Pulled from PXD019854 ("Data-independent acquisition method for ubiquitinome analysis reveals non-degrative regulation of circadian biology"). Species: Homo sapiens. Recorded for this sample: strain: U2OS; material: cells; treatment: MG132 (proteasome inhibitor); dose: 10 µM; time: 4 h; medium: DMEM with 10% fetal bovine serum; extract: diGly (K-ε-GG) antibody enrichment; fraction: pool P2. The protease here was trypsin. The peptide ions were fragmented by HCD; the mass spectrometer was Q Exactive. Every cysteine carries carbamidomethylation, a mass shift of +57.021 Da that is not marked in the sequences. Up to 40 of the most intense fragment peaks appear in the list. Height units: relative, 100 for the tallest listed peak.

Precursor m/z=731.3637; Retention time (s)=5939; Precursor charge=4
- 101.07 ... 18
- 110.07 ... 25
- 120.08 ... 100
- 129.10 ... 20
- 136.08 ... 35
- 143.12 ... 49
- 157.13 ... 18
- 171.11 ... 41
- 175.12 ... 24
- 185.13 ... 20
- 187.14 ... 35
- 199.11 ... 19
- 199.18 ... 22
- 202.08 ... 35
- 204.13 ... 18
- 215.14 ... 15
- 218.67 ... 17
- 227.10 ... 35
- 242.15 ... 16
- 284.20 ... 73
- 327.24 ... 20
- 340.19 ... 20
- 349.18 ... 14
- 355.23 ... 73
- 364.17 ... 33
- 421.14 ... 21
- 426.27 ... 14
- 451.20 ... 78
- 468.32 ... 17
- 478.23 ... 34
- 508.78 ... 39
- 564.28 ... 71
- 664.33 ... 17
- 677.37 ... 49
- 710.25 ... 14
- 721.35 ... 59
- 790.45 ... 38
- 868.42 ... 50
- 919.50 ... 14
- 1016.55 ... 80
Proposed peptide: SNNPAITTAECLK(+114.04)ALEQVFGSVESSR (probable)
Chemical formula: C122H200N36O45S; Intensity explained: 25%; Cleavages seen: 7 of 25; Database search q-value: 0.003; Protein: Paraneoplastic antigen Ma1 (PNMA1, Q8ND90); Residues: 219-244; Organism: Homo sapiens; Observed mass: 2921.426 Da; Residues whose order the peaks leave open: S1-N2, N3-V18, S21-V22
Explained peaks: 101.07 [immonium Q], 120.08 [immonium F], 175.12 [y1], 202.08 [b2], 349.18 [y3], 478.23 [y4], 664.33 [y6], 721.35 [y7], 868.42 [y8]